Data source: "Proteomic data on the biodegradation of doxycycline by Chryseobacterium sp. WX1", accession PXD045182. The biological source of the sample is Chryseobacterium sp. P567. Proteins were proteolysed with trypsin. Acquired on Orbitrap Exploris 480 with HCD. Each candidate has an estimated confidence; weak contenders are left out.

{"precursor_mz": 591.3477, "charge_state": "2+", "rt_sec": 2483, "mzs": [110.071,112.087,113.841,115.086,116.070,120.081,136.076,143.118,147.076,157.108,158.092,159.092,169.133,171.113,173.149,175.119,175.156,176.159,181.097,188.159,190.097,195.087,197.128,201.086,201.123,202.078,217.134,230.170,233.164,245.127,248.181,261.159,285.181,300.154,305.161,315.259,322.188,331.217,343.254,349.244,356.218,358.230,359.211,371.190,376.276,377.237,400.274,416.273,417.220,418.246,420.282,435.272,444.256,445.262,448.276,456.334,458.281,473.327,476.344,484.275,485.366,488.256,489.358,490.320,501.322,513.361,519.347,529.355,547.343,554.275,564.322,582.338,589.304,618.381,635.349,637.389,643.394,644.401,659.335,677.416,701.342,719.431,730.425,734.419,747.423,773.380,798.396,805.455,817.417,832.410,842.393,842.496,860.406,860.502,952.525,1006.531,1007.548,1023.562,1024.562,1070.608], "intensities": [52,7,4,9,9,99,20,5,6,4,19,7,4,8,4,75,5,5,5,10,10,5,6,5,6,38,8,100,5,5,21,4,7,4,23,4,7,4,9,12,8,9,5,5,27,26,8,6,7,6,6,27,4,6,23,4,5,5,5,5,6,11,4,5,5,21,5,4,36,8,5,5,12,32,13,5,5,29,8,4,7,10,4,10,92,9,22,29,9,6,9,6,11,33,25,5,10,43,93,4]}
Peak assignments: 175.119 -> y1, 322.188 -> y2, 435.272 -> y3, 635.349 -> y5, 734.419 -> y6, 805.455 -> y7, 377.237 -> b1, 448.276 -> b2, 547.343 -> b3, 618.381 -> b4, 747.423 -> b5, 860.502 -> b6, 157.108 -> y1-H2O, 158.092 -> y1-NH3, 305.161 -> y2-NH3, 418.246 -> y3-NH3, 842.496 -> b6-H2O, 349.244 -> a1, 420.282 -> a2, 519.347 -> a3, 719.431 -> a5, 582.338 -> p-H2O^2+, 300.154 -> VAE internal, 371.190 -> AVAE internal, 112.087 -> Imm-R-NH3, 120.081 -> Imm-F, 230.170 -> whole tag
Best match: [+229.1629]-FAVAELFR (prob. 99%)
Modifications: a TMT 6/10/11-plex tag on the N-terminus | Molecular formula: C54[13C]4H89N12[15N]O13 | Intensity explained: 48% | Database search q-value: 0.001 | From protein: Large ribosomal subunit protein bL17 (rplQ, A0A1Z3W7H4) | Measured neutral mass: 1180.681 Da | Residues whose order the peaks leave open: none